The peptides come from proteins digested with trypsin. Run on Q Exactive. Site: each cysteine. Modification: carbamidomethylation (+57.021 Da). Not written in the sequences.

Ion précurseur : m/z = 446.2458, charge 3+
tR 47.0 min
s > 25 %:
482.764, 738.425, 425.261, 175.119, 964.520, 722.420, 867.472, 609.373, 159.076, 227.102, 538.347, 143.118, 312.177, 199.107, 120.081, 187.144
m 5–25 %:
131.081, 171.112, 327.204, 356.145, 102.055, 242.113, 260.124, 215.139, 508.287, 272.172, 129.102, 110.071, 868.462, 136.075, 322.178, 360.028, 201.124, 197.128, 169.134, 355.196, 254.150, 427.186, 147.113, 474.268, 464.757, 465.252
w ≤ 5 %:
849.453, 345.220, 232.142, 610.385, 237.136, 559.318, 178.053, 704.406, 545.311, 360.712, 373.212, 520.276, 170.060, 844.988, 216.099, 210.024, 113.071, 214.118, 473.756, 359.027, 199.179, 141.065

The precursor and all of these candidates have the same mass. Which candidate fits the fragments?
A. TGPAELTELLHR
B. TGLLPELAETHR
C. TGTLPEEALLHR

C; TGTLPEEALLHR. A count of matched b and y ions gives 5 for A, 3 for B and 11 for C.

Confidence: very strong, 99%
Peak identities: 102.055: imm E, 110.071: imm H, 131.081: a2, 141.065: b2-18, 159.076: b2, 175.119: y1, 187.144: internal TL-28, 197.128: internal TL-18, 199.107: internal PE-28, 215.139: internal TL, 227.102: internal PE, 242.113: b3-18, 260.124: b3, 312.177: y2, 355.196: b4-18, 356.145: internal PEE, 360.712: y6-18^2, 373.212: b4, 425.261: y3, 473.756: y8-18^2, 482.764: y8^2, 538.347: y4, 738.425: y6, 849.453: y7-18, 867.472: y7, 964.520: y8